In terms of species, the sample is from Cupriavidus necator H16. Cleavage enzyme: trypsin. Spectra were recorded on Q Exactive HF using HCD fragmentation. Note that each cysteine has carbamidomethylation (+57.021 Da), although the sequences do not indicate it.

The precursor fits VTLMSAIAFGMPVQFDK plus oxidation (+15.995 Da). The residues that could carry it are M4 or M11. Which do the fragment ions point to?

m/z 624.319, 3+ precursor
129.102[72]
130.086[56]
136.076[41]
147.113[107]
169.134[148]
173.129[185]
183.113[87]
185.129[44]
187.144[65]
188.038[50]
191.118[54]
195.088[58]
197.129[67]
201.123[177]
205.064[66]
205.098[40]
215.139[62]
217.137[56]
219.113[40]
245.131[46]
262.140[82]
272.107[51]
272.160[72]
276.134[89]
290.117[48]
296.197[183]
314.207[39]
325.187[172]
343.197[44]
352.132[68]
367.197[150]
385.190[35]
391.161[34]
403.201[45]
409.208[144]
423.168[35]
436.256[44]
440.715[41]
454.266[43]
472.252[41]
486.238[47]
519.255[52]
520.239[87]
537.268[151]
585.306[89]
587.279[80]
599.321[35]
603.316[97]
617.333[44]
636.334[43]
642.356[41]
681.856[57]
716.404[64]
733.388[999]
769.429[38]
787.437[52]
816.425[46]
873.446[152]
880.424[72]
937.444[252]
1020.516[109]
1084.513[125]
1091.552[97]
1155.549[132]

Site = M11; peptide = VTLMSAIAFGM[+15.9949]PVQFDK. The modification must be on M11, not on M4, to fit y8 at 937.444, y9 at 1084.513 and y10 at 1155.549.

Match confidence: confident, 99%
Matched peaks: 733.388 is y6 | 937.444 is y8 | 173.129 is a2 | 296.197 is b3-H2O | 201.123 is b2 | 325.187 is int. PVQ | 873.446 is y8-CH4SO | 537.268 is y4 | 367.197 is y6 2+ | 169.134 is int. PV-CO | 409.208 is y3 | 1155.549 is y10 | 1084.513 is y9 | 1020.516 is y9-CH4SO | 147.113 is y1 | 603.316 is b6 | 1091.552 is y10-CH4SO | 276.134 is int. QF | 585.306 is b6-H2O | 183.113 is b2-H2O | 520.239 is y4-NH3 | 262.140 is y2 | 587.279 is int. PVQFD | 272.160 is int. SAI | 880.424 is y7 | 129.102 is y1-H2O | 352.132 is int. FGM[+15.9949] | 197.129 is int. PV | 205.064 is int. GM[+15.9949] | 187.144 is int. TL-CO | 716.404 is b7 | 215.139 is int. TL | 130.086 is y1-NH3 | 217.137 is int. LM-CO | 191.118 is int. AF-CO | 519.255 is y4-H2O | 787.437 is b8 | 272.107 is int. MSA-H2O | 290.117 is int. MSA | 816.425 is y7-CH4SO | 245.131 is int. LM | 403.201 is int. LMSA | 343.197 is int. SAIA | 185.129 is int. AI | 636.334 is y5 | 440.715 is y7 2+ | 472.252 is int. PVQF | 205.098 is int. FG | 219.113 is int. AF | 314.207 is b3 | 769.429 is b8-H2O | 423.168 is int. AFGM[+15.9949] | 391.161 is int. QFD